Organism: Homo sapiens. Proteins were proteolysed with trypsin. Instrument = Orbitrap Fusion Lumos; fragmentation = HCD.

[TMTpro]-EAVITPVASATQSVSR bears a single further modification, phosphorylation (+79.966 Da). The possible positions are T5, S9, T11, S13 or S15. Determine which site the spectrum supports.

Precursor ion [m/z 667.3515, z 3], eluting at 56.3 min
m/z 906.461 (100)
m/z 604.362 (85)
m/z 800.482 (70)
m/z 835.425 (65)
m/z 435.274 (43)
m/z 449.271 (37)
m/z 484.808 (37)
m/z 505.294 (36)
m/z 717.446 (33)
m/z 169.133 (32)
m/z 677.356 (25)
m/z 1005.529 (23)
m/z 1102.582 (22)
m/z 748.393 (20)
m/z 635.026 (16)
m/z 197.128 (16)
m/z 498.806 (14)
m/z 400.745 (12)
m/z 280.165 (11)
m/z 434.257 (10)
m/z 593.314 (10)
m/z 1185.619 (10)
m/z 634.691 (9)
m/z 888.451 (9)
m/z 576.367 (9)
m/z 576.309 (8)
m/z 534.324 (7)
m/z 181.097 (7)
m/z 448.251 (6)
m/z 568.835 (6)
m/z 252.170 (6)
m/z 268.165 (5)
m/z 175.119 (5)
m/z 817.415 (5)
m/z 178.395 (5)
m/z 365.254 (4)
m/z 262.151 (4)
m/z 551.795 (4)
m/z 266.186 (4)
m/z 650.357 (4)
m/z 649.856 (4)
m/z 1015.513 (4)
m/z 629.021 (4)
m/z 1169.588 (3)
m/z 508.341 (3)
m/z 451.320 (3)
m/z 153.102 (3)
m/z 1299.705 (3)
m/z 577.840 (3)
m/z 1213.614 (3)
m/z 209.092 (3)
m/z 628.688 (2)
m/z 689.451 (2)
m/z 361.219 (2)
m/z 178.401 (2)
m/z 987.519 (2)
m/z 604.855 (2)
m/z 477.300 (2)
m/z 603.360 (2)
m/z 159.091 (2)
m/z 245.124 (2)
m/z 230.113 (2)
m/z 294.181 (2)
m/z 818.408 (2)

y_8 at 835.425, y_9 at 906.461 and y_10 at 1005.529 can be explained by T5 but not by S9. It is T5, and not T11, that fits y_6 at 677.356, y_8 at 835.425 and y_9 at 906.461. Ion(s) y_6 at 677.356, y_8 at 835.425 and y_9 at 906.461: match for T5, no match for S13. With the modification at T5, the peptide reads [TMTpro]-EAVIT[Phospho]PVASATQSVSR.

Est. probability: 99%
Peak identities:
169.133  int(PV-CO)
175.119  y_1
197.128  int(PV)
230.113  int(TQ)
245.124  y_2-NH3
262.151  y_2
268.165  int(PVA)
361.219  y_3
434.257  b_1
448.251  y_4
477.300  a_2
505.294  b_2
551.795  y_11++
576.309  y_5
576.367  a_3
593.314  y_12-H3PO4++
604.362  b_3
634.691  precursor-H3PO4+++
635.026  precursor-H3PO4+++ M+1
649.856  y_13-H3PO4++
650.357  y_13-H3PO4++ M+1
677.356  y_6
689.451  a_4
717.446  b_4
748.393  y_7
800.482  b_5-H3PO4
817.415  y_8-H2O
835.425  y_8
888.451  y_9-H2O
906.461  y_9
987.519  y_10-H2O
1005.529  y_10
1102.582  y_11
1185.619  y_12-H3PO4